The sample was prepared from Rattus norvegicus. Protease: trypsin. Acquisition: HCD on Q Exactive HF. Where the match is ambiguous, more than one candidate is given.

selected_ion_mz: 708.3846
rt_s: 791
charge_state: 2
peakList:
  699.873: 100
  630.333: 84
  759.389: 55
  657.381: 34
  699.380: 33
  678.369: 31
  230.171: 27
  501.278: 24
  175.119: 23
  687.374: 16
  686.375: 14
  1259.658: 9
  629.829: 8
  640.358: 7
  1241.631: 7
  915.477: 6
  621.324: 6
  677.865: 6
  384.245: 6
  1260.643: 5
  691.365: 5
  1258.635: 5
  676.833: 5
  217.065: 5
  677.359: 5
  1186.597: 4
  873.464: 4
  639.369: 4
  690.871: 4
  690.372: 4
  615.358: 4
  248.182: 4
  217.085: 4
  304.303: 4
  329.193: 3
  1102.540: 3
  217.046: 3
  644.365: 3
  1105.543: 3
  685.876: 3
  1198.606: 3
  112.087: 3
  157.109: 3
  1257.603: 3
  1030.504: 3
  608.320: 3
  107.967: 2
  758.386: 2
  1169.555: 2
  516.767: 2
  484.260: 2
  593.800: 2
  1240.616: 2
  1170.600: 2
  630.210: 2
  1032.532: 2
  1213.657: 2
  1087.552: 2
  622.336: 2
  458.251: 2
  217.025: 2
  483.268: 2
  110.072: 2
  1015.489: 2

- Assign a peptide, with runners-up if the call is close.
  * [TMT6plex]-PGPYDRPGTAR, 99%

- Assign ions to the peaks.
  imm R-NH3 at 112.087 | y1-H2O at 157.109 | y1 at 175.119 | whole tag at 230.171 | y6++ at 329.193 | b2 at 384.245 | b6++ at 458.251 | y5-H2O at 483.268 | y5-NH3 at 484.260 | y5 at 501.278 | y9++ at 516.767 | b10++ at 621.324 | y6-H2O at 639.369 | y6-NH3 at 640.358 | b4 at 644.365 | y6 at 657.381 | prec-H2O++ at 699.380 | prec-NH3++ at 699.873 | b5 at 759.389 | b6 at 915.477 | y9-NH3 at 1015.489 | y9 at 1032.532 | b9 at 1170.600 | a10 at 1213.657 | b10 at 1241.631